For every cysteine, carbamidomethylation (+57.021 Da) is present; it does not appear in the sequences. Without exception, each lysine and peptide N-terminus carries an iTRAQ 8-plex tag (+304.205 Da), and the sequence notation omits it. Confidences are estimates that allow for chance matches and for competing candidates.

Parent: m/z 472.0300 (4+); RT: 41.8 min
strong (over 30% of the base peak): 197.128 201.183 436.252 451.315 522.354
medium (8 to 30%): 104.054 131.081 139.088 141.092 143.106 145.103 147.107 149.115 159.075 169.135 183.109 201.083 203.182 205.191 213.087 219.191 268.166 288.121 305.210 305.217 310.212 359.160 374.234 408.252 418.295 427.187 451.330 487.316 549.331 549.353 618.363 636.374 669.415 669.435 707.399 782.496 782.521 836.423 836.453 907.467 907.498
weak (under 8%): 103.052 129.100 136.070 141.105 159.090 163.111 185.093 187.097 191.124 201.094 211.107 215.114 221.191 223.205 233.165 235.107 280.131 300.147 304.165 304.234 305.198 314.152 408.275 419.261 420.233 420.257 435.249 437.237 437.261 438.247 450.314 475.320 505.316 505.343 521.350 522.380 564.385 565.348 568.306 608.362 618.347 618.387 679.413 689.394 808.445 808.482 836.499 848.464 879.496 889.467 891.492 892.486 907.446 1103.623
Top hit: MISAEAPVLFAK
Posterior probability: 0.99
Elemental formula: C73[13C]14H145N19[15N]2O22S | Calculated mass: 1884.1004 Da | Precursor error: -5.0 ppm | Explained intensity: 39% | Bond coverage: 10 of 11 | From protein: Nuclear transcription factor Y subunit gamma (NFYC, A0ABI7ZMJ5) | Position in protein: 60-71 | Taxon: Felis catus | Neutral mass: 1884.091 Da | Residues the ladder does not order: P7-V8
Annotated peaks: 436.252 = b1+; 451.315 = y1+; 522.354 = y2+; 907.498 = b6+; 618.363 = b3-H2O+; 836.453 = b5+; 636.374 = b3+; 305.210 = intact tag; 549.331 = b2+; 707.399 = b4+; 669.415 = y3+; 408.252 = a1+; 288.121 = int SAE; 310.212 = int PVL; 268.166 = int APV; 782.496 = y4+; 104.054 = imm M; 521.350 = a2+; 889.467 = b6-H2O+; 1103.623 = b8+; 679.413 = a4+; 689.394 = b4-H2O+

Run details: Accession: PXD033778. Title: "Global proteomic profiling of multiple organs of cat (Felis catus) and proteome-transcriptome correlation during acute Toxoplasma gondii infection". The origin of the sample is Felis catus. Experimental condition: time: 7 days post-infection. Proteins were subjected to digestion with trypsin. Source instrument: TripleTOF 5600.